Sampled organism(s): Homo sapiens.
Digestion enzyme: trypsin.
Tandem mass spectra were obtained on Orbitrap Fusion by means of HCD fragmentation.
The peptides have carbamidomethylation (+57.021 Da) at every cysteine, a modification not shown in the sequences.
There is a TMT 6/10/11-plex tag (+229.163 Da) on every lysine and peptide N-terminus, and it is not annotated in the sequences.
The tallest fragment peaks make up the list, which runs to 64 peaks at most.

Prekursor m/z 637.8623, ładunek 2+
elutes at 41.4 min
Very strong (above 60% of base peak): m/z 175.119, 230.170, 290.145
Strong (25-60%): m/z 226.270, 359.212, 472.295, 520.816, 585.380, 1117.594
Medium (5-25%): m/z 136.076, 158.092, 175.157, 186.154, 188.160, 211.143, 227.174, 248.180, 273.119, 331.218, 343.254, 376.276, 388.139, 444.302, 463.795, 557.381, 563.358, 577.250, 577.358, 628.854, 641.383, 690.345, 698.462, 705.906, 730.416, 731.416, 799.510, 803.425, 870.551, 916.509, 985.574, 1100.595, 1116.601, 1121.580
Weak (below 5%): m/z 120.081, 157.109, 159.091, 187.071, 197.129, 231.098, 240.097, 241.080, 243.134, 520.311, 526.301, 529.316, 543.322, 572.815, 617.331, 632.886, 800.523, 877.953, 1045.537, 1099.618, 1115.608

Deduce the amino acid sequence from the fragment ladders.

A precursor at m/z 637.8623 with charge 2+ means a neutral mass of 1273.710 Da.

In the y series, reading runs from the C-terminus and begins at water plus a proton (19.018):
y1 175.119: +156.101 = R
y2 290.145: +115.026 = D
y? 690.345: +400.200 = an unresolved gap
y? 803.425: +113.080 = L/I
y? 916.509: +113.084 = L/I
Difference between MH+ and the last y ion: 358.21 = tentatively E, after taking off the terminal +229.16

b series, N-terminal end first, starting from the mass of a proton (1.007):
b1 359.212: +358.205 = tentatively E, after taking off the terminal +229.16
b2 472.295: +113.083 = L/I
b3 585.380: +113.085 = L/I
b4 698.462: +113.082 = L/I
b5 799.510: +101.048 = T
b6 870.551: +71.041 = A
b7 985.574: +115.023 = D
b8 1100.595: +115.021 = D
Last b ion to MH+ minus water: 156.11 = R

Combined: <gap 358.205>LLLTADDR. These steps give only the mass of each gap. Mass does not tell L from I, so L stands for either.

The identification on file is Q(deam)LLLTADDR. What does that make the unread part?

- (tmt)-Q(deam): calculated 358.206, observed 358.205
Calculated mass 1273.708 Da; observed 1273.710 Da.

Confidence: high
Labelled peaks: {"y1 +R": 175.119, "y2 +D": 290.145, "y6": 690.345, "y7 +L": 803.425, "y8 +L": 916.509, "b1 +Q(deam)": 359.212, "b2 +L": 472.295, "b3 +L": 585.380, "b4 +L": 698.462, "b5 +T": 799.510, "b6 +A": 870.551, "b7 +D": 985.574, "b8 +D": 1100.595, "y1-H2O": 157.109, "y1-NH3": 158.092, "y2-NH3": 273.119, "a1": 331.218, "a2": 444.302, "a3": 557.381, "precursor-H2O++": 628.854, "int. AD": 187.071, "int. LL": 227.174, "cleaved tag": 230.170}